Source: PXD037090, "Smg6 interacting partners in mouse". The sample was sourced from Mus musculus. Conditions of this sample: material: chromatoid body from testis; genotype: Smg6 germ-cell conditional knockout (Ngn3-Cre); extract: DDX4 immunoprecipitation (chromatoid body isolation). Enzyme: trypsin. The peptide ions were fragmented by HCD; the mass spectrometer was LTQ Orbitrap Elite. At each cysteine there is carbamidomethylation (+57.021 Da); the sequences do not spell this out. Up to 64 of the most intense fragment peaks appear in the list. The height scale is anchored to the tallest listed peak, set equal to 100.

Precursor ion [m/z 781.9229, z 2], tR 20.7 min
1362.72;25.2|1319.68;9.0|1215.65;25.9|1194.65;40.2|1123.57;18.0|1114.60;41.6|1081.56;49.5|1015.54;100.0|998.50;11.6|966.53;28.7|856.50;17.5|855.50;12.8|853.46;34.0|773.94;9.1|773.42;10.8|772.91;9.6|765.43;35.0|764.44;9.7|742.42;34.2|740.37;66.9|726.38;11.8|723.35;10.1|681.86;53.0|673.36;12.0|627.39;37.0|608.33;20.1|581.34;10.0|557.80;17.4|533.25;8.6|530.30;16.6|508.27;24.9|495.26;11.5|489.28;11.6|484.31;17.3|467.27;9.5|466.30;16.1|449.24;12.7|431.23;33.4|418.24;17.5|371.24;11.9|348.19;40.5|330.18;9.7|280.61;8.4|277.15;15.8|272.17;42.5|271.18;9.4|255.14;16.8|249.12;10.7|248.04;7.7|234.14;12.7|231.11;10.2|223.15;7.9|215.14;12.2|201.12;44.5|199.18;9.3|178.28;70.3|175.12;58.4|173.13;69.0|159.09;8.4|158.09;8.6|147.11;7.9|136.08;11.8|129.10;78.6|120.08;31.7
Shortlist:
  SIFTVCLDKQVPR (confidence 99%)
Modified residues: only the fixed ones
Error: +1.7 ppm
Explained intensity: 55%
Backbone bonds with an ion: 10 of 12
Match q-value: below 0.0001
Measured neutral mass: 1561.831 Da
Order taken from the database: S1-I2, K9-Q10
Matched peaks:
| m/z | ion |
|---|---|
| 175.12 | y1 |
| 272.17 | y2 |
| 371.24 | y3 |
| 627.39 | y5 |
| 742.42 | y6 |
| 855.50 | y7 |
| 1015.54 | y8 |
| 508.27 | y8++ |
| 1114.60 | y9 |
| 557.80 | y9++ |
| 1215.65 | y10 |
| 608.33 | y10++ |
| 1362.72 | y11 |
| 681.86 | y11++ |
| 201.12 | b2 |
| 348.19 | b3 |
| 449.24 | b4 |
| 158.09 | y1-NH3 |
| 255.14 | y2-NH3 |
| 998.50 | y8-NH3 |
| 673.36 | y11-NH3++ |
| 330.18 | b3-H2O |
| 431.23 | b4-H2O |
| 530.30 | b5-H2O |
| 173.13 | a2 |
| 772.91 | precursor-H2O++ |
| 773.42 | precursor-NH3++ |
| 231.11 | int(FT-H2O) |
| 249.12 | int(FT) |
| 120.08 | F immonium |